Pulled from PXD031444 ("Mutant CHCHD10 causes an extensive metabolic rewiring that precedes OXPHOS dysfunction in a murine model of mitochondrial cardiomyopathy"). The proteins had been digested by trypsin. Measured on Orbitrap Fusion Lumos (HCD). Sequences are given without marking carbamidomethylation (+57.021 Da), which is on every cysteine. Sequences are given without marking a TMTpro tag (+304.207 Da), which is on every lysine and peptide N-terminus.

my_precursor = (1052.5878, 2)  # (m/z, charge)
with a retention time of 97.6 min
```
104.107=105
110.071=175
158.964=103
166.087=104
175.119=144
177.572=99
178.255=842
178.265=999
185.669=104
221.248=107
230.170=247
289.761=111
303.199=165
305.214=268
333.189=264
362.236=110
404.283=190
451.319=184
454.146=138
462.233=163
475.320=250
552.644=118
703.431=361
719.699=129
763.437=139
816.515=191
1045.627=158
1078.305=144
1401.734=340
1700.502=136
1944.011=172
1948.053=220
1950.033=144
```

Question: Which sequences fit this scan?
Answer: GLLDLTQQVLQEEGTR
ID confidence: 0.99

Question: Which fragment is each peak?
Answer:
175.12  y1
305.21  whole tag
333.19  y3
362.24  b1
462.23  y4
475.32  b2
703.43  b4
816.52  b5
1045.63  b7
1401.73  y12

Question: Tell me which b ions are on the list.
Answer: b1, b2, b4, b5 and b7.

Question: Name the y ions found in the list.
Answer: y1, y3, y4 and y12.

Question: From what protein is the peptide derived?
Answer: Mitochondrial thiamine pyrophosphate carrier (Slc25a19, Q9DAM5), residues 264 to 279.

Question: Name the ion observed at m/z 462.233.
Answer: The ion observed at m/z 462.233 is y4. It represents the last 4 residues (EGTR), charge 1+.